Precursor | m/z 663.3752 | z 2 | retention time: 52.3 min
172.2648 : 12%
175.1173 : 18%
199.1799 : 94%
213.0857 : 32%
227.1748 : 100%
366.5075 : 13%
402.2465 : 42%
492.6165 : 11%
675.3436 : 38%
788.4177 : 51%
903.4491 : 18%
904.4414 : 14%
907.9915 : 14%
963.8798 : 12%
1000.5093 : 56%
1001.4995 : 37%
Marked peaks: 175.1173 -> y1+ +R; 402.2465 -> y3+ +QV; 675.3436 -> y6+ +GTD; 788.4177 -> y7+ +L; 903.4491 -> y8+ +D; 1000.5093 -> y9+ +P; 227.1748 -> b2+ +IL; 199.1799 -> a2+; 213.0857 -> internal PD
Candidates, best first:
  ILVPDLGTDQVR (prob. 99%)
PTMs: none | Monoisotopic mass: 1324.7351 Da | Cleavages seen: 7 of 11 | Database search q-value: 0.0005 | Precursor neutral mass: 1324.736 Da | Peptide ends: one end was not made by the enzyme

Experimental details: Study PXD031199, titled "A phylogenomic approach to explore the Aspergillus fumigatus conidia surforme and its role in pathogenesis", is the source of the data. The sample: material: conidial surface peptides (trypsin shaving); medium: potato dextrose agar. Cleaved with trypsin. The peptides were measured on Q Exactive HF.